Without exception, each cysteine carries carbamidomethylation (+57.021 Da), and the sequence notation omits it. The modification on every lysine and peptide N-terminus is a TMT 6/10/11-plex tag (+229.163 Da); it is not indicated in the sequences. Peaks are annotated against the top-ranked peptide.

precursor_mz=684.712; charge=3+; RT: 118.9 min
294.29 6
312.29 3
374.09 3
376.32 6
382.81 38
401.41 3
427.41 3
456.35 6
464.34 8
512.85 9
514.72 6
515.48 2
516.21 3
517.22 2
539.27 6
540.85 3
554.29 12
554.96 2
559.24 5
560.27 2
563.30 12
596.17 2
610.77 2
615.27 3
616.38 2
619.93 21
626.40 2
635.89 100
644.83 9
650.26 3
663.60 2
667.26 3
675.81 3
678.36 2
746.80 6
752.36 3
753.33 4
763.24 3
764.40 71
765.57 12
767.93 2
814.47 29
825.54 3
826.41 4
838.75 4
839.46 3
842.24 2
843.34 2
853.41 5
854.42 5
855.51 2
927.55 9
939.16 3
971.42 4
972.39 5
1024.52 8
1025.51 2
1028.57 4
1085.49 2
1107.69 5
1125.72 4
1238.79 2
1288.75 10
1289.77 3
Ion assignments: y1 (376.32), y4^2 (382.81), b7^2 (456.35), y5^2 (464.34), b8^2 (512.85), y2 (539.27), b9-H2O^2 (554.29), b9^2 (563.30), y8^2 (619.93), b4 (626.40), b10-H2O^2 (635.89), b10^2 (644.83), y4 (764.40), y4 iso1 (765.57), b6 (814.47), y13^2 (854.42), y5 (927.55), b8 (1024.52), b8 iso1 (1025.51), y6 (1028.57), b9 (1125.72), y8 (1238.79), b10 (1288.75), b10 iso1 (1289.77)
Proposed sequence: DPAIGMPITYPQYK
Estimated confidence: very strong
Modifications: only the fixed ones; Formula: C90[13C]8H152N18[15N]2O25S; Intensity explained: 75%; Cleavages seen: 9 of 13; Taxon: Paratrimastix pyriformis; Observed mass: 2051.114 Da; Order not shown by the fragments: P2-I4, G5-M6, P11-Q12

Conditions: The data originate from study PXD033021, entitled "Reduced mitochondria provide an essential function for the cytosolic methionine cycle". organism=Paratrimastix pyriformis. The digesting enzyme was trypsin. Measured on Orbitrap Fusion (CID). Fragments were measured at unit resolution, so match them within 0.5 m/z.